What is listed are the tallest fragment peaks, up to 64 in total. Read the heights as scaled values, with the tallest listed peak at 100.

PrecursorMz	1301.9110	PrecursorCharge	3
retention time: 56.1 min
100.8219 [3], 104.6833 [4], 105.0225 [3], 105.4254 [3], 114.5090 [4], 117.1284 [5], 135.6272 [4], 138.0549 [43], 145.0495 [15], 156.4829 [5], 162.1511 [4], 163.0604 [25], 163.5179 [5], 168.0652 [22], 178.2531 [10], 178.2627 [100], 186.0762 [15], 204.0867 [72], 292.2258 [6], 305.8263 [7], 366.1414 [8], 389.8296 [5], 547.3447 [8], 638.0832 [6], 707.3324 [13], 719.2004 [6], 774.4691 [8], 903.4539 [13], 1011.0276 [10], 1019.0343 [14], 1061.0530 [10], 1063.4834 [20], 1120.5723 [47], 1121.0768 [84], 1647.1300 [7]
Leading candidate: [TMTpro]-ELN[Glycan:HexNAc2Hex9]ISIC[Carbamidomethyl]PVSQTSER picked at isotope +2 (high)
Formula: C149[13C]7H262N24[15N]2O85S | Calculated monoisotopic mass: 3900.6875 Da | Matched intensity: 60% | Precursor neutral mass: 3902.711 Da (M+2 peak) | Order not fixed by the main ion series: E1-L2, N3-I4, S5-I6, P8-V9, S10-R15
Identified fragments: 707.33 [y6], 903.45 [y8 +PV], 1063.48 [y9 +C[Carbamidomethyl]], 547.34 [b2 +[TMTpro]-EL], 774.47 [b4 +NI], 138.05 [ox HexNAc fragment], 168.07 [ox HexNAc-2H2O], 186.08 [ox HexNAc-H2O], 204.09 [ox HexNAc], 366.14 [ox HexHexNAc], 1019.03 [Y0^2], 1120.57 [Y1^2], 1121.08 [Y1^2 iso1]

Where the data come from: The origin of the sample is Mus musculus. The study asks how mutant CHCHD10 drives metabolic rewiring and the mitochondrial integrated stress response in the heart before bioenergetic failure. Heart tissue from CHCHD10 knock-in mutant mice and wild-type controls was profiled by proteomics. Conditions of this sample: material: heart. Cleaved with trypsin. Tandem mass spectra were obtained on Orbitrap Fusion Lumos by means of HCD fragmentation.